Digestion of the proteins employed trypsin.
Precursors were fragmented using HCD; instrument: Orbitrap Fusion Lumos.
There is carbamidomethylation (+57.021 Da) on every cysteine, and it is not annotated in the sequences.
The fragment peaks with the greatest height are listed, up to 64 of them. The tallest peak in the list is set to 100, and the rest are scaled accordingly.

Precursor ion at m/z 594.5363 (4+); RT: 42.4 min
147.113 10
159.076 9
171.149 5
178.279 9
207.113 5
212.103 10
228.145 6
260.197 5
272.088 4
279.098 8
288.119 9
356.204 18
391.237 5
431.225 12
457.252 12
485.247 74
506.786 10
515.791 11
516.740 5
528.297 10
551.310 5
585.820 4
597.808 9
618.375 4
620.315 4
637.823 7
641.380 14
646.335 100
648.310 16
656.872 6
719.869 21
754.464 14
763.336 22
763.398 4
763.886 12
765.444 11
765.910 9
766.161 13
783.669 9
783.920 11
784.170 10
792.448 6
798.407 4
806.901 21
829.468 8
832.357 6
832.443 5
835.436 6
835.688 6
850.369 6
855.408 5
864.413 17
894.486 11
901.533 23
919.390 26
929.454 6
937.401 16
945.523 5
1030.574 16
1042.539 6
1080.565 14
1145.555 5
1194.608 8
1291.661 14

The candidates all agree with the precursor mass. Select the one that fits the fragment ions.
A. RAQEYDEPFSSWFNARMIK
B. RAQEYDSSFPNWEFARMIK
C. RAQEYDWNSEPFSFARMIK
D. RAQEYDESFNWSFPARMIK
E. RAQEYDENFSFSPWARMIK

B; RAQEYDSSFPNWEFARMIK. b and y ions matched to peaks: 12 for A, 22 for B, 12 for C, 11 for D and 11 for E.

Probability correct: 0.99
Fragment assignments: 147.11 is y1, 260.20 is y2, 391.24 is y3, 618.38 is y5, 765.44 is y6, 894.49 is y7, 1080.57 is y8, 1194.61 is y9, 597.81 is y9++, 1291.66 is y10, 646.34 is y10++, 431.23 is y10+++, 719.87 is y11++, 806.90 is y13++, 864.41 is y14++, 228.15 is b2, 356.20 is b3, 485.25 is b4, 648.31 is b5, 763.34 is b6, 850.37 is b7, 937.40 is b8, 637.82 is y10-NH3++, 855.41 is y14-H2O++, 832.36 is b7-H2O, 919.39 is b8-H2O, 457.25 is a4, 620.32 is a5, 212.10 is int PN, 279.10 is int YD